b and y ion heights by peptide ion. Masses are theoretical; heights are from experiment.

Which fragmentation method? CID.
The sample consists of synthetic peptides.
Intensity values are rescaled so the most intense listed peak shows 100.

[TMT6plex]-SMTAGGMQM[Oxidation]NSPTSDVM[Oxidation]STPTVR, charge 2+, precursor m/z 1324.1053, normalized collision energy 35
1840.808 | 29 b16+
1741.739 | 100 b15+
1507.706 | 29 y14+
1393.663 | 29 y13+
1341.580 | 43 b11+
1306.631 | 86 y12+
1254.548 | 43 b10+
1140.505 | 29 b9+
1108.530 | 29 y10+
1049.964 | 14 y20++
1021.498 | 29 y9+
993.469 | 57 b8+
957.424 | 29 y17++
906.471 | 86 y8+
865.411 | 29 b7+
807.403 | 29 y7+
734.370 | 29 b6+
677.349 | 29 b5+
660.367 | 29 y6+
620.328 | 43 b4+
573.336 | 29 y5+
549.290 | 29 b3+
472.288 | 57 y4+

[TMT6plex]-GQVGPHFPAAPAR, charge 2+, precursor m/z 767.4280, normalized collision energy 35
1359.737 | 12 b12+
1247.664 | 5 y12+
1191.647 | 31 b10+
1120.610 | 28 b9+
1119.606 | 28 y11+
1049.573 | 3 b8+
1020.537 | 94 y10+
963.516 | 46 y9+
952.520 | 66 b7+
866.463 | 7 y8+
805.452 | 54 b6+
729.404 | 36 y7+
680.372 | 8 b12++
668.393 | 4 b5+
644.854 | 2 b11++
596.327 | 19 b10++
582.336 | 100 y6+
571.340 | 42 b4+
560.809 | 25 b9++
525.290 | 4 b8++
514.319 | 37 b3+
510.772 | 2 y10++
485.283 | 6 y5+
476.764 | 20 b7++
433.735 | 1 y8++
415.250 | 55 b2+
414.246 | 12 y4+
403.230 | 20 b6++
343.209 | 14 y3+
287.192 | 13 b1+

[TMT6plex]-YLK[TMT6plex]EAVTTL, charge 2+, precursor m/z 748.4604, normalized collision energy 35
1263.771 | 3 b7+
1162.724 | 14 b6+
1103.687 | 11 y8+
1063.655 | 10 b5+
992.618 | 7 b4+
990.603 | 11 y7+
863.576 | 5 b3+
682.913 | 79 b8++
633.345 | 83 y6+
632.389 | 66 b7++
581.865 | 100 b6++
532.331 | 76 b5++
506.318 | 7 b2+
496.813 | 39 b4++
393.234 | 14 b1+
233.150 | 1 y2+

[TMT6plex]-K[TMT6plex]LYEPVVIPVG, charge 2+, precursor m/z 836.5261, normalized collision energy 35
1400.892 | 17 b8+
1287.808 | 3 b7+
1188.739 | 2 b6+
992.618 | 2 b4+
809.477 | 1 y8+
799.010 | 11 b10++
749.476 | 3 b9++
700.950 | 100 b8++
644.407 | 33 b7++
594.873 | 3 b6++
385.245 | 1 y4+
272.160 | 4 y3+

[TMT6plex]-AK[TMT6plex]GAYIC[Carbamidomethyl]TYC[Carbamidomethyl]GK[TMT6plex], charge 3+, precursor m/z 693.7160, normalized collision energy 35
1486.813 | 2 b9+
1421.675 | 2 y10+
1364.654 | 2 y9+
1323.750 | 3 b8+
1293.617 | 3 y8+
1222.702 | 5 b7+
1130.554 | 8 y7+
1062.671 | 17 b6+
1017.469 | 40 y6+
949.587 | 17 b5+
889.970 | 13 y11++
857.439 | 44 y5+
852.436 | 28 b11++
823.925 | 28 b10++
786.524 | 8 b4+
756.391 | 55 y4+
743.910 | 38 b9++
715.487 | 5 b3+
682.831 | 3 y9++
662.378 | 67 b8++
658.465 | 15 b2+
647.312 | 3 y8++
611.855 | 80 b7++
593.328 | 89 y3+
565.780 | 14 y7++
531.839 | 44 b6++
509.238 | 4 y6++
475.297 | 100 b5++
433.297 | 46 y2+
429.223 | 1 y5++
393.766 | 25 b4++
378.699 | 3 y4++
376.276 | 48 y1+
358.247 | 3 b3++
329.736 | 3 b2++
301.207 | 3 b1+
297.168 | 4 y3++

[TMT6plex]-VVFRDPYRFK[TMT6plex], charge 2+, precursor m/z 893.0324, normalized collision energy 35
1409.789 | 2 b9+
1262.721 | 2 b8+
1106.620 | 1 b7+
1054.588 | 5 y6+
939.561 | 100 y5+
846.503 | 86 b5+
842.509 | 4 y4+
731.477 | 6 b4+
728.917 | 1 y9++
705.398 | 2 b9++
679.445 | 2 y3+
631.864 | 2 b8++
575.375 | 2 b3+
523.344 | 3 y2+
470.284 | 1 y5++
428.307 | 2 b2+
376.276 | 7 y1+
329.239 | 2 b1+

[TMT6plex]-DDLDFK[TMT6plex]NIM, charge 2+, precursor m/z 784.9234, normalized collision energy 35
1224.650 | 14 y8+
1192.661 | 1 b6+
1109.623 | 38 y7+
996.539 | 12 y6+
881.512 | 83 y5+
835.404 | 7 b5+
734.443 | 9 y4+
710.398 | 64 b8++
688.335 | 100 b4+
653.856 | 96 b7++
596.834 | 20 b6++
573.308 | 8 b3+
460.224 | 43 b2+
345.197 | 13 b1+

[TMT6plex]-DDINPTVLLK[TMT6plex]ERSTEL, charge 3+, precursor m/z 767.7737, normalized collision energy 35
1614.963 | 5 y12+
1416.862 | 2 y10+
1317.794 | 15 y9+
1210.688 | 2 b9+
1204.710 | 15 y8+
1097.604 | 10 b8+
1091.626 | 17 y7+
1085.610 | 5 b15++
984.520 | 17 b7+
979.062 | 48 y15++
970.565 | 12 b13++
927.048 | 10 b12++
921.549 | 100 y14++
885.452 | 17 b6+
865.006 | 30 y13++
848.998 | 60 b11++
807.985 | 23 y12++
784.404 | 33 b5+
759.459 | 17 y11++
734.368 | 23 y6+
708.935 | 17 y10++
687.351 | 90 b4+
659.401 | 27 y9++
605.325 | 30 y5+
602.859 | 15 y8++
573.308 | 17 b3+
546.317 | 7 y7++
460.224 | 65 b2+
345.197 | 25 b1+

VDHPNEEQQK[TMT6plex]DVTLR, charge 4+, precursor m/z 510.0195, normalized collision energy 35
949.401 | 2 b8+
821.342 | 10 b7+
775.376 | 5 b11++
717.862 | 7 b10++
692.300 | 8 b6+
673.385 | 8 y9++
646.667 | 4 y14+++
621.653 | 7 b14+++
608.864 | 43 y8++
603.346 | 43 y5+
583.958 | 1 b13+++
563.257 | 15 b5+
562.639 | 8 y12+++
550.276 | 27 b12+++
544.835 | 46 y7++
539.233 | 32 b9++
530.288 | 9 y11+++
517.253 | 9 b11+++
492.274 | 34 y10+++
488.319 | 40 y4+
480.806 | 46 y6++
478.911 | 100 b10+++
475.204 | 45 b8++
449.214 | 7 b4+
411.175 | 37 b7++
406.245 | 13 y8+++
389.251 | 38 y3+
363.559 | 8 y7+++
352.162 | 8 b3+
346.654 | 4 b6++
302.177 | 3 y5++
288.203 | 5 y2+
244.663 | 1 y4++
215.103 | 3 b2+
195.129 | 1 y3++
175.119 | 6 y1+